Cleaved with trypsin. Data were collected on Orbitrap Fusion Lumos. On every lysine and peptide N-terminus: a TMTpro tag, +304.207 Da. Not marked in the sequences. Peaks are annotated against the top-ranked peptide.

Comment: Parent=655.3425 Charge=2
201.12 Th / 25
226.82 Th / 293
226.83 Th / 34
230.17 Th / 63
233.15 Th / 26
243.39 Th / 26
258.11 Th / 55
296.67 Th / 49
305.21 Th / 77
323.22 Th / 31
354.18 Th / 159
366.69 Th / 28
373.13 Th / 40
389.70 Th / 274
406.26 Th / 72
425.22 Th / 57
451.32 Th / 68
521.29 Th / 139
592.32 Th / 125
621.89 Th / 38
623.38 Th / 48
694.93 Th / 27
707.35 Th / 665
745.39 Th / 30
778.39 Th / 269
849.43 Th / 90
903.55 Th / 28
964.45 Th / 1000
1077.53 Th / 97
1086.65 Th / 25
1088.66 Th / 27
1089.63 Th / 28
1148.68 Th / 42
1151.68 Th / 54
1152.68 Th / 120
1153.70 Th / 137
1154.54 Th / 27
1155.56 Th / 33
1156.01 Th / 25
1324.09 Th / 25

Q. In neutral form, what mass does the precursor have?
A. 1308.670 Da [(m/z − 1.00728) × 2].

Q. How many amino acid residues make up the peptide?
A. Its length is 10 residues.

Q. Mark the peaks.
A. 233.15 is y2 +IT; 406.26 is b1 +T; 521.29 is b2 +D; 592.32 is b3 +A; 707.35 is b4 +D; 778.39 is b5 +A; 849.43 is b6 +A; 964.45 is b7 +D; 1077.53 is b8 +L; 258.11 is ADA internal; 373.13 is DADA internal; 305.21 is whole tag

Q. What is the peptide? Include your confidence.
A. TDADAADLIT (confidence 0.99)

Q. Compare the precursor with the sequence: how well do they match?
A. theoretical_mz=655.3440; error=-2.2 ppm.